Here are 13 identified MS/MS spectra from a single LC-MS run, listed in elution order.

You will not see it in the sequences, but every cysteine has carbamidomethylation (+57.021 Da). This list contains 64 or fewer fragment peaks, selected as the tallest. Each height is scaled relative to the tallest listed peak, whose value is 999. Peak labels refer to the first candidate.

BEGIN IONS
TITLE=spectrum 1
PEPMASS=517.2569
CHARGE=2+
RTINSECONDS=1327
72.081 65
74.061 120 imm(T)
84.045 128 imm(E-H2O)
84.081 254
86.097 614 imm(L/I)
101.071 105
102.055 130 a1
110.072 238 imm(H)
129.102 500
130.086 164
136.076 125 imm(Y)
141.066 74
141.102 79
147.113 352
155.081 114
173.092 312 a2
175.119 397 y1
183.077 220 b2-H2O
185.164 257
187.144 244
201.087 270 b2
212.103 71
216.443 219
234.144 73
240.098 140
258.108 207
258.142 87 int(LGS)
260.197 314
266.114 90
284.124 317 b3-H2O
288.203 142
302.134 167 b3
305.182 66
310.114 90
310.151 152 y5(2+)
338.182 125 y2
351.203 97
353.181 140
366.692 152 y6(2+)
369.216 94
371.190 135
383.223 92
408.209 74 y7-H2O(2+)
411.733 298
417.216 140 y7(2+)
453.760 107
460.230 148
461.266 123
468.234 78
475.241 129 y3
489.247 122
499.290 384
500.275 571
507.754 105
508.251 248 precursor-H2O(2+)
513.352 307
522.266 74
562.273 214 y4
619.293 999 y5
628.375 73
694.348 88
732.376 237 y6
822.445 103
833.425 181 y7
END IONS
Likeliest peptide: EATLGSHYR - high, 99%
Mods: none
Formula: C44H68N14O15
Precursor mass error: +0.4 ppm
Bonds covered: 7 of 8

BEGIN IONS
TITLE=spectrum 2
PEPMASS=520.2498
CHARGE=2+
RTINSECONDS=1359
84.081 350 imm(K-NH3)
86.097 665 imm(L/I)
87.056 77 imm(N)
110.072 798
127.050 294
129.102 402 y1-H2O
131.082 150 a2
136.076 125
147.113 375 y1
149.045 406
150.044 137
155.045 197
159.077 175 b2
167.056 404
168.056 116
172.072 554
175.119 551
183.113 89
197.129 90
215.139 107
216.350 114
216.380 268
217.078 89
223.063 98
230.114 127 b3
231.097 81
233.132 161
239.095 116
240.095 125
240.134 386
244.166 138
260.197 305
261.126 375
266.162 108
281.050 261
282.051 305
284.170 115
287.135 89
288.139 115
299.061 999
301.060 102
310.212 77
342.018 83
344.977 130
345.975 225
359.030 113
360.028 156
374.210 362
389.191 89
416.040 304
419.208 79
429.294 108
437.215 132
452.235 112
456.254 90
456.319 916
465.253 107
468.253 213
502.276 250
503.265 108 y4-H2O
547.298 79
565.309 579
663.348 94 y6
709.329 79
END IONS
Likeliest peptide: SAAM[Oxidation]AANLM[Oxidation]K - fairly high, 90%
Mods: oxidation on M4 and oxidation on M9
Formula: C41H74N12O15S2
Precursor mass error: +1.2 ppm
Bonds covered: 4 of 9

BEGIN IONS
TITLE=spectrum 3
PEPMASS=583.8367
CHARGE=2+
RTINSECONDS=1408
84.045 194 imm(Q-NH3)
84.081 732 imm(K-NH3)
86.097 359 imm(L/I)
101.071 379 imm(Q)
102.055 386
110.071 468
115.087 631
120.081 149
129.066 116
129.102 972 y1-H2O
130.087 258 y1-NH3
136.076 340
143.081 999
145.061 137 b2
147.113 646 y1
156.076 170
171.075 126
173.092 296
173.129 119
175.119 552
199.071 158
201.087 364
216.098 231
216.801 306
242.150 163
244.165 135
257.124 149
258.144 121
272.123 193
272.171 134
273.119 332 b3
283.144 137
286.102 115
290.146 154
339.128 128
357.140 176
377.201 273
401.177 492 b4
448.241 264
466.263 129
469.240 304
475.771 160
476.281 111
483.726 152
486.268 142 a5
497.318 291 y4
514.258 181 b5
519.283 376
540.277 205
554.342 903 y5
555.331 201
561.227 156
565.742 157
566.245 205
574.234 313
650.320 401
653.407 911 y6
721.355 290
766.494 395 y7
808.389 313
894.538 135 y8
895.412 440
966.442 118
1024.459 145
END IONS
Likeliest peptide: SGQQIVGPPRK - high, 99%
Mods: none
Formula: C50H87N17O15
Precursor mass error: +1.8 ppm
Bonds covered: 7 of 10
Likely also present: AAESSAMAATEK/2 at m/z 583.77, with b2 143.081, b3 272.123, y3 377.201, y4 448.241, y6 650.320, y7 721.355, y8 808.389, y9 895.412, y10 1024.459

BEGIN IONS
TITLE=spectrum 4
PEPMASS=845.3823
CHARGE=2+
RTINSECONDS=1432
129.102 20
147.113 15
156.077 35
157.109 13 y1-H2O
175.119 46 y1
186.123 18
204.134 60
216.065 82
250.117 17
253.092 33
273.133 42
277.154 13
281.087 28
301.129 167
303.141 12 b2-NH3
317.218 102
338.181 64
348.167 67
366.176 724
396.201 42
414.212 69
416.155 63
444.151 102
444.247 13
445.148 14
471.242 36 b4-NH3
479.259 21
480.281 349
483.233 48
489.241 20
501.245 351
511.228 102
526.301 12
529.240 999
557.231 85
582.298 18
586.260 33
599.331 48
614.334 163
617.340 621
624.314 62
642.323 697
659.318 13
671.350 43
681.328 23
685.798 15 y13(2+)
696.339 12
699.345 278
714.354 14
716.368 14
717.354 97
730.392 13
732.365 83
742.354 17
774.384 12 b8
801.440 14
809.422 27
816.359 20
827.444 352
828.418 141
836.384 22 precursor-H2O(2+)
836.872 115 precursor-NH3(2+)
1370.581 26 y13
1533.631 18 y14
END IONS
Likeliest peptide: RYPAGASAPHCEMSR - fairly high, 90%
Mods: only the fixed ones
Formula: C69H108N24O22S2
Precursor mass error: -0.6 ppm
Bonds covered: 4 of 14

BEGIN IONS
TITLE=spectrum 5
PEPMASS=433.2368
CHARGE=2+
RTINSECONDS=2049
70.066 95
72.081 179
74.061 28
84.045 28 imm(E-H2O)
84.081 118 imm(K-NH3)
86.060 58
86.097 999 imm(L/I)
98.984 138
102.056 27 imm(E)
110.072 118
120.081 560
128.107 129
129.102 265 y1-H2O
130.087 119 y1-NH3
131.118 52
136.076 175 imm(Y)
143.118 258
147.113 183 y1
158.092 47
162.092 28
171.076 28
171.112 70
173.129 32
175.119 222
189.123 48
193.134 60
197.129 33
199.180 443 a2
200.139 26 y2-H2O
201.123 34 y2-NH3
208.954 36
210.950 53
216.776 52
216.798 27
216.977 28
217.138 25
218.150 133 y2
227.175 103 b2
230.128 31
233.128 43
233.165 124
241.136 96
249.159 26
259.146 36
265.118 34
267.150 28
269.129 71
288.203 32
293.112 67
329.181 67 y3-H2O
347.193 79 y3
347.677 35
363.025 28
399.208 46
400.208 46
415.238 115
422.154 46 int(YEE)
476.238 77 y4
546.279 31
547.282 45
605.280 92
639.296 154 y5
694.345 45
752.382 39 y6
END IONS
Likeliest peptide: LLYEEAK - high, 99%
Mods: none
Formula: C40H64N8O13
Precursor mass error: -0.3 ppm
Bonds covered: 6 of 6

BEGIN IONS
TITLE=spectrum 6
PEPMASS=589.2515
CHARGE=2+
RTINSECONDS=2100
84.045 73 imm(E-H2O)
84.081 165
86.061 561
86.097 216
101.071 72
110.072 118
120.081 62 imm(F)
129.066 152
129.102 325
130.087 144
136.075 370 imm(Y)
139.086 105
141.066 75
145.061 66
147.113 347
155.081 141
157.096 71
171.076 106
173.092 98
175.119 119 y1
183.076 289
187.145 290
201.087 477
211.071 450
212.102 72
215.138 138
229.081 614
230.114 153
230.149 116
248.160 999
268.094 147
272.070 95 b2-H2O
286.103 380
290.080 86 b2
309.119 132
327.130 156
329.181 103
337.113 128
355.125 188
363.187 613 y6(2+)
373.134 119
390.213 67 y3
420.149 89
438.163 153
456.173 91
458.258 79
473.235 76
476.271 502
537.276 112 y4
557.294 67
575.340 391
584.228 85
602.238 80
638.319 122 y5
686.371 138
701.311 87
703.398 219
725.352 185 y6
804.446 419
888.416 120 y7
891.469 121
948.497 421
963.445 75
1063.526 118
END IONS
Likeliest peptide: ECYSTFTNR - high, 99%
Mods: only the fixed ones
Formula: C49H72N14O18S
Precursor mass error: +1.3 ppm
Bonds covered: 6 of 8

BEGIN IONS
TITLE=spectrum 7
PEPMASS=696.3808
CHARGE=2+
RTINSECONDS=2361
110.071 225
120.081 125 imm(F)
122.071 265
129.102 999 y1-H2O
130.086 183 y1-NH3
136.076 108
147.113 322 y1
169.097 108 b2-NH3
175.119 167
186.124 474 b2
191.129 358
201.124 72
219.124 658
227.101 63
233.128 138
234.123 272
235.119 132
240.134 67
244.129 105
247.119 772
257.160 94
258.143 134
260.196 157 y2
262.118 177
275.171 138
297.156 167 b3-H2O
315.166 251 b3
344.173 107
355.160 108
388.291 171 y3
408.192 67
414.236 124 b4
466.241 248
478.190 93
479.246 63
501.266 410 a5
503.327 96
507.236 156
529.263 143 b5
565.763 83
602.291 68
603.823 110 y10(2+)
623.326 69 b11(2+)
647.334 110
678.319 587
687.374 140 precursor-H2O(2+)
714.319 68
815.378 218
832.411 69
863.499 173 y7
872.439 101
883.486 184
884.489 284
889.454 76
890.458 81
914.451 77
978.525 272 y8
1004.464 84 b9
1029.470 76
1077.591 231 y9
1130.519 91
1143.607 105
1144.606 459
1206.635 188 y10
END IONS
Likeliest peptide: GKEVDNFVDKLK - high, 99%
Mods: none
Formula: C62H102N16O20
Precursor mass error: +1.0 ppm
Bonds covered: 7 of 11
Likely also present: NFTDVHPDYGAR/2 at m/z 696.32, with y1 175.119, b2 262.118, y4 466.241, b4 478.190, y6 678.319, b6 714.319, y7 815.378, y8 914.451, y9 1029.470, y10 1130.519

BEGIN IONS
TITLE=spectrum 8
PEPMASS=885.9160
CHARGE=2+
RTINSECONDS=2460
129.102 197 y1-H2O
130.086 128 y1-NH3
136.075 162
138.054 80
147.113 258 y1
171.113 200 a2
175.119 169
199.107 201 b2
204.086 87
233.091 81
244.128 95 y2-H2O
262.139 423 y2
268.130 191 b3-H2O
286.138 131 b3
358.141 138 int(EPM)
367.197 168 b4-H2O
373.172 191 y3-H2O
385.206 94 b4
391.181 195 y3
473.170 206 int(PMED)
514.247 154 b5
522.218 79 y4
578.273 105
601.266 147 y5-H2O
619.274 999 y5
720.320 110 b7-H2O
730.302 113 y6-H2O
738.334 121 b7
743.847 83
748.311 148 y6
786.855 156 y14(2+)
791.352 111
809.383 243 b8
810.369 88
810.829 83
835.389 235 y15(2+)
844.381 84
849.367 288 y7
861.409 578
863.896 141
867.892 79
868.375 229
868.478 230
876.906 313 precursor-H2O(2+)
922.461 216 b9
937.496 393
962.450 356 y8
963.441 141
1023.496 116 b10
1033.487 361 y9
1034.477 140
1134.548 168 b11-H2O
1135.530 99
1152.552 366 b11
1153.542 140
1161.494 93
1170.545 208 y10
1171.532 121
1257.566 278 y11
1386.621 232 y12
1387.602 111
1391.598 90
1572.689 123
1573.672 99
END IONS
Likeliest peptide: TPSVESHALTEPMEDK - high, 99%
Mods: none
Formula: C74H119N19O29S
Precursor mass error: +1.8 ppm
Bonds covered: 15 of 15

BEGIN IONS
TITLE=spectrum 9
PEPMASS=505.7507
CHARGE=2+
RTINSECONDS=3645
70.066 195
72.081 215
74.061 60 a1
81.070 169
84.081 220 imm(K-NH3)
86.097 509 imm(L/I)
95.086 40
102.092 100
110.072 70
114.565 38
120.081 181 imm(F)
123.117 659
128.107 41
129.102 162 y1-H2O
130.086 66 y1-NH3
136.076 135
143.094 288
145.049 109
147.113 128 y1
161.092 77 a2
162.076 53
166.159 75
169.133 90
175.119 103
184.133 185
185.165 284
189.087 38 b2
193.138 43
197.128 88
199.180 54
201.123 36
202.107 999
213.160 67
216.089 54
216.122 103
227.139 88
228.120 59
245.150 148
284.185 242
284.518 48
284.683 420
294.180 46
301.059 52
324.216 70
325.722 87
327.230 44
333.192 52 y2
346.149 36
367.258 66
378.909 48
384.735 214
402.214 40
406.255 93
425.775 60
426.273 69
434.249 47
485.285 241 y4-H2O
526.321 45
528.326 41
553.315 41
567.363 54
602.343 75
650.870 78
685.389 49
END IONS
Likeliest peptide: TSDFGGLWK - fairly high, 90%
Mods: none
Formula: C47H67N11O14
Precursor mass error: -0.0 ppm
Bonds covered: 3 of 8

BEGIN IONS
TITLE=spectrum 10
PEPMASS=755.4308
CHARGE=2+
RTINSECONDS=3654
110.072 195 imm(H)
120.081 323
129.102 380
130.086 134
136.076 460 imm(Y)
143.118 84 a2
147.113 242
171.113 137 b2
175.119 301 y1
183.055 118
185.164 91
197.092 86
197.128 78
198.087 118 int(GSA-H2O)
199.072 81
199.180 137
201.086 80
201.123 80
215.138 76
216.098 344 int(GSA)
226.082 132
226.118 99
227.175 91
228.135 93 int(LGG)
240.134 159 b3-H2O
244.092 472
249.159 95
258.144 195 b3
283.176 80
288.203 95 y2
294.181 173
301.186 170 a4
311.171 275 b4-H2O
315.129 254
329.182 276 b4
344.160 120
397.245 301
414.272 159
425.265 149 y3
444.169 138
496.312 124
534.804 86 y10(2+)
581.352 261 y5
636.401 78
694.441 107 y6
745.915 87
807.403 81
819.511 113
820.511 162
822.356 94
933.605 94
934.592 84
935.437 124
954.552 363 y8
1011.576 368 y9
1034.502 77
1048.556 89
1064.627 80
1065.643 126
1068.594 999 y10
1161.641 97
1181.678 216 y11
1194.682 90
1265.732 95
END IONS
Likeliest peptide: LGSALGGPYLGVHLR - high, 99%
Mods: none
Formula: C69H112N20O18
Precursor mass error: +0.5 ppm
Bonds covered: 11 of 14

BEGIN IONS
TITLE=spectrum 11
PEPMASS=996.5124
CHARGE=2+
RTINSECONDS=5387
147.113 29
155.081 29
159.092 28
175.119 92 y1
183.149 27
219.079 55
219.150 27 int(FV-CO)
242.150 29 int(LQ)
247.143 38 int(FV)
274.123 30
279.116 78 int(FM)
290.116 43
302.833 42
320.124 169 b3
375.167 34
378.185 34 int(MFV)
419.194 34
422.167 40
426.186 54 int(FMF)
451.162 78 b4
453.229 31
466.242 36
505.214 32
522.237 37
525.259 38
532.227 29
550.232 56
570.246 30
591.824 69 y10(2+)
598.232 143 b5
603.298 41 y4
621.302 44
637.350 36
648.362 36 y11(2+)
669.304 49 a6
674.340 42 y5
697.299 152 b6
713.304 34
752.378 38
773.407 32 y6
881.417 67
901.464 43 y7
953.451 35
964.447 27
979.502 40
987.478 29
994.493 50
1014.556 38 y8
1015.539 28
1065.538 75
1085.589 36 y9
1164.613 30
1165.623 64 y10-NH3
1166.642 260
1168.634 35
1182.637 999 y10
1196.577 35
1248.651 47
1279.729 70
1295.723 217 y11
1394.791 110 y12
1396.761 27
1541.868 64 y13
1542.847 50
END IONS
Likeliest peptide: GDFMFVIPALQVAH[Oxidation]FQR - high, 99%
Mods: oxidation on H14
Formula: C93H138N24O23S
Precursor mass error: +0.8 ppm
Bonds covered: 12 of 16
Likely also present: M[Oxidation]AAISESNINLCGSHCGVSIGEDGPSQMALEDLAMFR/4 at m/z 996.70, with b2 219.079, b3 290.116, y3 453.229, y5 637.350, y6 752.378, y7 881.417, y9 1065.538, y10 1196.577

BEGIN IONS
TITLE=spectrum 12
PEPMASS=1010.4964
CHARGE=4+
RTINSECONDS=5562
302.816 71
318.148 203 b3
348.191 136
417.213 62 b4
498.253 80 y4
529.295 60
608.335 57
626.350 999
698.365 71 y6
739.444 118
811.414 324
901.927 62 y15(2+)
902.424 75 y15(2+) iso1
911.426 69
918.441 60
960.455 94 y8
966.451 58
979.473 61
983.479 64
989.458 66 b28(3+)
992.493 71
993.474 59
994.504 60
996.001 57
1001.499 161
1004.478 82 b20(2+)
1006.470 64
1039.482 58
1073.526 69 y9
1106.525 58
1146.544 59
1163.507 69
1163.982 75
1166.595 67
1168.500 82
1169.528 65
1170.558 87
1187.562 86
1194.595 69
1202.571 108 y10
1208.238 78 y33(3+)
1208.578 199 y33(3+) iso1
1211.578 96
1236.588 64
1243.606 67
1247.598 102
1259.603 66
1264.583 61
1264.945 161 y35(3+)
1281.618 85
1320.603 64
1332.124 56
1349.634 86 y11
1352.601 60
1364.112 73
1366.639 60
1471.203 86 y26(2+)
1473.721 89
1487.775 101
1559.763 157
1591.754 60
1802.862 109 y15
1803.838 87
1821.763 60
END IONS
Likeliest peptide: VM[Oxidation]AVDALASSHPLSSPADEIKTPDQIM[Oxidation]ELFDSITYSK - fairly high, 90%
Mods: oxidation on M2 and oxidation on M27
Formula: C176H280N42O62S2
Precursor mass error: +1.9 ppm
Bonds covered: 12 of 36

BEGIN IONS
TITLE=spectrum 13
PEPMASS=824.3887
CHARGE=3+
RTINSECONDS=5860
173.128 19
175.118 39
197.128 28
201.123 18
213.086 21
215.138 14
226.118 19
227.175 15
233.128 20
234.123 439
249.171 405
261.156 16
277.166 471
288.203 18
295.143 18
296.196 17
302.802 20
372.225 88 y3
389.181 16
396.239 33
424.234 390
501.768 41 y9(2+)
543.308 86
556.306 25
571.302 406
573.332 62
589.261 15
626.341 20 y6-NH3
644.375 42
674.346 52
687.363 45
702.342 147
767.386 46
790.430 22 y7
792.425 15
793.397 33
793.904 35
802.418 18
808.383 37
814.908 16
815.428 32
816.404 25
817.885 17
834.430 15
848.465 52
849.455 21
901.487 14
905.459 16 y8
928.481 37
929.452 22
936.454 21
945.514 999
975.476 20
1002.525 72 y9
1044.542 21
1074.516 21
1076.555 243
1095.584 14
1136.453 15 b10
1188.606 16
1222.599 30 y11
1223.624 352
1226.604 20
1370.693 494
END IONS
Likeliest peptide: GCDSNFIENVLGYPDFASIPQK - fairly high, 90%
Mods: only the fixed ones
Formula: C110H163N27O36S
Precursor mass error: -1.3 ppm
Bonds covered: 6 of 21

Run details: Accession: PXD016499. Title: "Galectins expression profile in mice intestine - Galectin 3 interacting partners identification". Derived from Mus musculus. Sample conditions: strain: C57BL/6; material: jejunum enterocytes. Digestion protease: trypsin. Acquired with HCD fragmentation.